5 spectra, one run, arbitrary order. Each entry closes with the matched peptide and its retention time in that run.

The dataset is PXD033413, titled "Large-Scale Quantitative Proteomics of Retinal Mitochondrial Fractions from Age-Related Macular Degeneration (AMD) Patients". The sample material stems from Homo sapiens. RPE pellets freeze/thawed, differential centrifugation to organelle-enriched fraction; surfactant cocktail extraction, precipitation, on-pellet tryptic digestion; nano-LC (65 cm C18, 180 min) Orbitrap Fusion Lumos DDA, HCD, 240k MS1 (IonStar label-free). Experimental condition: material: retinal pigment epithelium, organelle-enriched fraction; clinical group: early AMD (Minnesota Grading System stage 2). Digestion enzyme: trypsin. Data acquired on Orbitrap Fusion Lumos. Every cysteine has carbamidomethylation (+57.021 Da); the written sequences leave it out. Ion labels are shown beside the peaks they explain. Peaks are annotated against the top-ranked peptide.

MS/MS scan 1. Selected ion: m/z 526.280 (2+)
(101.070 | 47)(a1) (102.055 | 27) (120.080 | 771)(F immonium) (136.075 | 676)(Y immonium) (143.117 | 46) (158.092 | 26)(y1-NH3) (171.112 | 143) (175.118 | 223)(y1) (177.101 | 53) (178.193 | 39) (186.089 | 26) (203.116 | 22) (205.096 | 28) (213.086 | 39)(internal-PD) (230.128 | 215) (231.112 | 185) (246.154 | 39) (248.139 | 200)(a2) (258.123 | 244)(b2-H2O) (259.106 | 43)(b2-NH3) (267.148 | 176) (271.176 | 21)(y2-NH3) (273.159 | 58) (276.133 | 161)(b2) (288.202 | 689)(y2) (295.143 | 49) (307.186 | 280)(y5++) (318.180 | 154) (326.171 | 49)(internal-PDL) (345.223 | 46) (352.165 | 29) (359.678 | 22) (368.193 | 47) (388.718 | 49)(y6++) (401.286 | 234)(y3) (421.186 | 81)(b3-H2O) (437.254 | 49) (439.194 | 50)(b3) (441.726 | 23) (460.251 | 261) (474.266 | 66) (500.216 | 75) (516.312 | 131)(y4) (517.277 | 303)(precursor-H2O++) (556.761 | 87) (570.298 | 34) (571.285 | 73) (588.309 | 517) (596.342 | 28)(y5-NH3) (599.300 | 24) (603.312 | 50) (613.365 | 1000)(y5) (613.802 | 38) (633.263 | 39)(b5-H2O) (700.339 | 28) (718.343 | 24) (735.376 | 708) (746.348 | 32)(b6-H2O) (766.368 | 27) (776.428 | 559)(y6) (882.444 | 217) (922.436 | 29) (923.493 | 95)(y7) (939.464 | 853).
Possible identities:
1. QFYPDLIR [confident]
Further peaks fit a co-eluting peptide: IGFFQGDIR, 2+, precursor 526.78. Ions: b2 171.112; b3 318.180; y4 460.251; y5 588.309; y6 735.376; y7 882.444; y8 939.464
Recorded at 76.3 min

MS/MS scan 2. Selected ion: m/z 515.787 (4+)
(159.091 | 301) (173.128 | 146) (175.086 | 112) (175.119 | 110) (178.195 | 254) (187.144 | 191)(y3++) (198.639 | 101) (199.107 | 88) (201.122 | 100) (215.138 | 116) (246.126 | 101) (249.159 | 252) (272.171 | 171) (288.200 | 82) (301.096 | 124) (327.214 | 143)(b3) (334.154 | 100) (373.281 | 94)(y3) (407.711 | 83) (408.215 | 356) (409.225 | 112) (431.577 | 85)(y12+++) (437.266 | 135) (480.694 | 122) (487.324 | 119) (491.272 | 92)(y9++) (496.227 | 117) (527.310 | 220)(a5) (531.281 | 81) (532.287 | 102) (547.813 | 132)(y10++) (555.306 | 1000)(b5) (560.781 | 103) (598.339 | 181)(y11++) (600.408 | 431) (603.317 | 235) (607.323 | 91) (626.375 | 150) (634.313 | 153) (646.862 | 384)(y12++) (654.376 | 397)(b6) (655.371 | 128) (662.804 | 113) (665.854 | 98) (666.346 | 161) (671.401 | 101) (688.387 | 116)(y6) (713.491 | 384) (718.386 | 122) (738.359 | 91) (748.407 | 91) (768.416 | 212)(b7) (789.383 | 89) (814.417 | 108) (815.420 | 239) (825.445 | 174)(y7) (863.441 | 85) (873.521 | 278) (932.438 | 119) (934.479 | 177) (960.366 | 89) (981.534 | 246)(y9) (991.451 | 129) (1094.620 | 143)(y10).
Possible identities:
1. VRAPMVNPTLGVHEADLLK [confident]
Recorded at 73.6 min

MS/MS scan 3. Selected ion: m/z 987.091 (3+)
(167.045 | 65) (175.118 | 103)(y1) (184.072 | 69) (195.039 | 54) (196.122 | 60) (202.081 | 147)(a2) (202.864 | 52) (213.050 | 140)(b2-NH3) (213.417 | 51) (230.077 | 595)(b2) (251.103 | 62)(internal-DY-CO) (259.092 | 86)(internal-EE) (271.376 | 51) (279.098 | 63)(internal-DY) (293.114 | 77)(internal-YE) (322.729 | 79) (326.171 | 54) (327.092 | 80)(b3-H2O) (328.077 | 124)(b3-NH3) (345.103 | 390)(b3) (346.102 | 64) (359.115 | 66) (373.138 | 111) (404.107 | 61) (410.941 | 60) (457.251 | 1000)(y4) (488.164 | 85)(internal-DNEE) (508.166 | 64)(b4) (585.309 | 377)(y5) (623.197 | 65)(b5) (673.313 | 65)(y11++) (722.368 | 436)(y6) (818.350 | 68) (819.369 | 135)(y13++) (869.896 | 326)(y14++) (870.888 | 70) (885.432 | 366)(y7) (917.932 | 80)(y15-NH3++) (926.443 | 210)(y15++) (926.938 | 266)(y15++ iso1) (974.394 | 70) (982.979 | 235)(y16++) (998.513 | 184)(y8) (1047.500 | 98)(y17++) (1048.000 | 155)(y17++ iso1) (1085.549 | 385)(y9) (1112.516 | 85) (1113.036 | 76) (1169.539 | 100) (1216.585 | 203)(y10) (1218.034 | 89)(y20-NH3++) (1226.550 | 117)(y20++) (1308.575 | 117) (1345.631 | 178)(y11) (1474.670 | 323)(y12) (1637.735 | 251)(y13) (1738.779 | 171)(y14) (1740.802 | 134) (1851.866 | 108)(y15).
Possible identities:
1. NDDYDNEEILTYEEMSLYHQPANR [confident]
Recorded at 97.4 min

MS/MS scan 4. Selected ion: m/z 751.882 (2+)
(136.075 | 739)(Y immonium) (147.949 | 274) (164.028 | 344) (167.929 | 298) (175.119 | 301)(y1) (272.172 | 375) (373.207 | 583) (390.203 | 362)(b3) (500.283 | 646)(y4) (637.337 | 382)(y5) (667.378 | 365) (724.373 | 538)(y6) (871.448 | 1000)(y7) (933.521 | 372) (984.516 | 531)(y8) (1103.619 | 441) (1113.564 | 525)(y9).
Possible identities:
1. (ac)-ALYELFSHPVER [confident]
Recorded at 135.0 min

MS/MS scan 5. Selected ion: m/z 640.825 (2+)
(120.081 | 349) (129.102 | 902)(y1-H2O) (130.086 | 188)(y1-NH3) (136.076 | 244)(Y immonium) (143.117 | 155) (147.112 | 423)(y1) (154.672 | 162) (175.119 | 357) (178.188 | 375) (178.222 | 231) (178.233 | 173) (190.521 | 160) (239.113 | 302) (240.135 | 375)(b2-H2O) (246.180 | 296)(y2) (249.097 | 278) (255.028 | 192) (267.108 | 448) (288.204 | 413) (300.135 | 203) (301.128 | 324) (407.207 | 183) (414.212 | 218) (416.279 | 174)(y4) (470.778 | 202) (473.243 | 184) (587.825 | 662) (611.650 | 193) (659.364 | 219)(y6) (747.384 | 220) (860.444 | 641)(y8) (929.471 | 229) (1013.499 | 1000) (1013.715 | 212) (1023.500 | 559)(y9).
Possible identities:
1. KEYSNENAVVK [confident]
Recorded at 33.0 min